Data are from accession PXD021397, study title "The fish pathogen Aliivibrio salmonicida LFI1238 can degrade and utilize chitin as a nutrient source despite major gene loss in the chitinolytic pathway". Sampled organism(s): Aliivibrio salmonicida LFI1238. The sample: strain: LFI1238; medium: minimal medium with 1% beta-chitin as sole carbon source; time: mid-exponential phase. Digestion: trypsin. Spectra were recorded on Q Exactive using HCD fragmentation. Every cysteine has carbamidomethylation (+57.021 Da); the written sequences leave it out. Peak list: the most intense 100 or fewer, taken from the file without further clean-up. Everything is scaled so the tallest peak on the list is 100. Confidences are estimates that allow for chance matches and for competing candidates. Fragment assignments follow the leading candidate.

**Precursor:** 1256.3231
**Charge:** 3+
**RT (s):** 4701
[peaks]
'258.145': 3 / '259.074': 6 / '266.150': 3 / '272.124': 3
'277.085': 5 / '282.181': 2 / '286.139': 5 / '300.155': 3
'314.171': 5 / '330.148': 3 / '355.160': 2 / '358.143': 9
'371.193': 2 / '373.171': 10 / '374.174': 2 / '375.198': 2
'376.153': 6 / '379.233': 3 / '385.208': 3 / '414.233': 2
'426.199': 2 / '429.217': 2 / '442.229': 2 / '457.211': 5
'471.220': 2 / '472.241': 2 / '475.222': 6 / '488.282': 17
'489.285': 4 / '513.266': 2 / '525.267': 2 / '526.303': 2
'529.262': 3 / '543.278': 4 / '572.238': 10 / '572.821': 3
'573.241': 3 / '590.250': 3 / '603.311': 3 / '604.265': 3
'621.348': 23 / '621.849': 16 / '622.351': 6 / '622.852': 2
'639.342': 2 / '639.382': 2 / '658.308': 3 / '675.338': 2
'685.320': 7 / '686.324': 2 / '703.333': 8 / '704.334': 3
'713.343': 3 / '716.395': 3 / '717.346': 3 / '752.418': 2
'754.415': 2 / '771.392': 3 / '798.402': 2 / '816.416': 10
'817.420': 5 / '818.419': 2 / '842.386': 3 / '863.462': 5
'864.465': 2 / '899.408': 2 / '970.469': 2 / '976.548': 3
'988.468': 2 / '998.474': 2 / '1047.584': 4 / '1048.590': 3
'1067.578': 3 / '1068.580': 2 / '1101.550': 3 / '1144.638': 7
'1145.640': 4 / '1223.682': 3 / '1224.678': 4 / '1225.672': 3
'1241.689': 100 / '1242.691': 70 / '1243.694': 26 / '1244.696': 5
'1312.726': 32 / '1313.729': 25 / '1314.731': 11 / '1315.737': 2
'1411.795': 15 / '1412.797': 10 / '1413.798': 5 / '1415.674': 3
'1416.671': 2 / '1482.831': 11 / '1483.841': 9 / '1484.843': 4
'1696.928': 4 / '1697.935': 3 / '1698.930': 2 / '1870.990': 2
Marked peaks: y3 +AER = 375.198; y4 +L = 488.282; y5 +D = 603.311; y6 +I = 716.395; y7 +F = 863.462; y8 +L = 976.548; y9 +A = 1047.584; y10 +P = 1144.638; y10(2+) = 572.821; y11 +P = 1241.689; y11(2+) = 621.348; y12 +A = 1312.726; y13 +V = 1411.795; y14 +A = 1482.831; y16 +DV = 1696.928; b2 +EM(+15.99) = 277.085; b3 +V = 376.153; b4 +V = 475.222; b5 +D = 590.250; b6 +L = 703.333; b7 +L = 816.416; b9 +N(+0.98)G = 988.468; b10 +L = 1101.550; b13 +NAE = 1415.674; y11-H2O = 1223.682; b2-H2O = 259.074; b3-H2O = 358.143; b4-H2O = 457.211; b5-H2O = 572.238; b6-H2O = 685.320; b7-CH4SO = 752.418; b7-H2O = 798.402; a6 = 675.338; internal GVT = 258.145; internal APP = 266.150; internal GVD = 272.124; internal PAL = 282.181; internal LN(+0.98)G = 286.139; internal LEG = 300.155; internal VVD = 314.171; internal GVDV = 371.193; internal TGVD = 373.171; internal PPAL = 379.233; internal VDVA = 385.208; internal PPALF = 526.303; internal PPALFI = 639.382; internal TGVD 13C = 374.174; y4 13C = 489.285; b5-H2O 13C = 573.241; y11(2+) 13C = 621.849; y11(2+) 13C2 = 622.351; y11(2+) 13C3 = 622.852; b6-H2O 13C = 686.324; b6 13C = 704.334; b7 13C = 817.420; b7 13C2 = 818.419; y7 13C = 864.465; y9 13C = 1048.590; y10 13C = 1145.640; y11-H2O 13C = 1224.678; y11-H2O 13C2 = 1225.672; y11 13C = 1242.691; y11 13C2 = 1243.694; y11 13C3 = 1244.696; y12 13C = 1313.729; y12 13C2 = 1314.731; y12 13C3 = 1315.737; y13 13C = 1412.797; y13 13C2 = 1413.798; b13 13C = 1416.671; y14 13C = 1483.841; y14 13C2 = 1484.843; y16 13C = 1697.935; y16 13C2 = 1698.930
Best match: EM(+15.99)VVDLLN(+0.98)GLNAELEGVTGVDVAVAPPALFIDLAER
How sure: strong
Alternative assignments: -
Molecular formula: C167H272N40O56S; Error: +2.3 ppm; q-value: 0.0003; Protein: Triosephosphate isomerase (tpiA, B6EPI8); Organism: Aliivibrio salmonicida; Order not shown by the fragments: E1-M2, N8-G9, N11-E13, L14-V20, D21-V22, A34-R36